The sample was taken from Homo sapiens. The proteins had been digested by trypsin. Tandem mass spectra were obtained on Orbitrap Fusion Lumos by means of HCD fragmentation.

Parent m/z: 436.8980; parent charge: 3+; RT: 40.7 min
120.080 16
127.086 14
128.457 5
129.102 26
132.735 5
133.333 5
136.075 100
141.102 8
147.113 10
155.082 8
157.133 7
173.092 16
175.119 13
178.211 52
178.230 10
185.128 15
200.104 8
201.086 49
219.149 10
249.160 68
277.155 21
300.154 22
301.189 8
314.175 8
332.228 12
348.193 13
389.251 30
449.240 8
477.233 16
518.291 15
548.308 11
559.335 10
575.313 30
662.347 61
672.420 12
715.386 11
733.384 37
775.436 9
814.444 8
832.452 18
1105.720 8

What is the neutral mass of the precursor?
The m/z less the proton mass (1.00728), all multiplied by 3, is 1307.672 Da.

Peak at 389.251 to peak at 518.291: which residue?
It works out to 129.040, which fits glutamate (E) (residue mass 129.043).

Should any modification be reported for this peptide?
Yes, the following: a diglycine remnant of ubiquitin on K10.

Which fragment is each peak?
129.10 (y1-H2O), 136.08 (imm(Y)), 147.11 (y1), 157.13 (internal-LA-CO), 173.09 (internal-AE-CO), 185.13 (internal-LA), 201.09 (internal-AE), 249.16 (a2), 277.16 (b2), 300.15 (internal-AEV), 348.19 (b3), 389.25 (y2), 449.24 (a4), 477.23 (b4), 518.29 (y3), 575.31 (y4), 662.35 (y5), 733.38 (y6), 814.44 (y7-H2O), 832.45 (y7)

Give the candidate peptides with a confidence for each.
YLAEVASGEK[GG]K, confident, 99%

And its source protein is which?
14-3-3 protein eta (YWHAH, Q04917), residues 133 to 143.

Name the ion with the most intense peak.
The m/z 136.075 peak is imm(Y), meaning the immonium ion of tyrosine.